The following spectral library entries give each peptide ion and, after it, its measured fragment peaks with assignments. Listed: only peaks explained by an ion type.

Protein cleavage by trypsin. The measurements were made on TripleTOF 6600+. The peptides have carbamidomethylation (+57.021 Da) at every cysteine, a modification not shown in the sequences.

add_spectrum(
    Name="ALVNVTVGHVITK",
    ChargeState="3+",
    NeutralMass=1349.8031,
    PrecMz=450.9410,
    mz=[157.135,185.132,214.119,248.160,654.403,753.469,854.511,953.581,1067.627,1166.692],
    intensity=[76.2,45.8,53.4,15.3,35.3,22.9,91.5,32.3,38.1,100.0],
    ann=["a2","b2","int(VN)","y2","y6","y7","y8","y9","y10","y11"]
)
Probability: 0.99

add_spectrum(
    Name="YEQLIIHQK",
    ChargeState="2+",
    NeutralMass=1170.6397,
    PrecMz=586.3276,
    mz=[412.230,525.313,638.403,751.483],
    intensity=[98.3,100.0,60.2,26.3],
    ann=["y3","y4","y5","y6"]
)
Probability: 0.95